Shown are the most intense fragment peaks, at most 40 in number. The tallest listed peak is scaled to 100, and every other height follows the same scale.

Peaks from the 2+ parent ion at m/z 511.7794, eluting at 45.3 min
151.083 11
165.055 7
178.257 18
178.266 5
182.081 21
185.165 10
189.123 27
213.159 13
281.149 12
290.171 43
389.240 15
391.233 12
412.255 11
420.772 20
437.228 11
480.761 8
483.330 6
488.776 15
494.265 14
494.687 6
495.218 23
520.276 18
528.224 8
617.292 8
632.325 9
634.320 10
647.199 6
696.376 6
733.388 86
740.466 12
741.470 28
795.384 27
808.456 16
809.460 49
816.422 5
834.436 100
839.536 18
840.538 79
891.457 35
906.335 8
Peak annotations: 189.12 is y2 +GL; 290.17 is y3 +T; 389.24 is y4 +V; 632.33 is y6 +EN; 795.38 is y7 +Y; 391.23 is b3 +KVY; 520.28 is b4 +E; 634.32 is b5 +N; 733.39 is b6 +V; 834.44 is b7 +T; 891.46 is b8 +G; 617.29 is b5-NH3; 816.42 is b7-H2O; 437.23 is b8-H2O++
Shortlist:
1. KVYENVTGL (high, 99%)
Formula: C46H75N11O15
Monoisotopic mass: 1021.5444 Da
Share of listed intensity explained: 49%
Cleavages seen: 7 of 8
Precursor neutral mass: 1021.544 Da
Order taken from the database: K1-V2

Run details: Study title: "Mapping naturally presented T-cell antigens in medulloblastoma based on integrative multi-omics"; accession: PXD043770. Sample species: Homo sapiens. Prep note: protease digestion skipped. The spectra come from Orbitrap Fusion Lumos, and fragmentation was by CID.